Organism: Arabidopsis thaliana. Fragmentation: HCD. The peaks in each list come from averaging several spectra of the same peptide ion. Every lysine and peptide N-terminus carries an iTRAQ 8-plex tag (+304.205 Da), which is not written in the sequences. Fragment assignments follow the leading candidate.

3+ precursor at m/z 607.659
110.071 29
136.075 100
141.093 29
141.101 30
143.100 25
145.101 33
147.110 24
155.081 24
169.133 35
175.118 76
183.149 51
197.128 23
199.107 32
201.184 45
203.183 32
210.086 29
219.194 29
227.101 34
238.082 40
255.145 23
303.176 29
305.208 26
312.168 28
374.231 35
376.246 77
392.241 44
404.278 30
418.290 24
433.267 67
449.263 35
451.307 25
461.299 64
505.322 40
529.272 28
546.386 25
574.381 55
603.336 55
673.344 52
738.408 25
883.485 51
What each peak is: 175.118 = y1 +R | 673.344 = y7 | 883.485 = y9 +PL | 392.241 = b1 +S | 449.263 = b2 +G | 603.336 = b4 +PG | 255.145 = y2-NH3 | 312.168 = y3-NH3 | 136.075 = Y immonium | 305.208 = intact tag
Shortlist:
- SGPGYATPLAAMAGPR, probability 90%
Elemental formula: C73[13C]7H129N22[15N]O23S
Theoretical neutral mass: 1819.9558 Da
Residues the ladder does not order: P3-G4, Y5-T7, P8-L9, A10-P15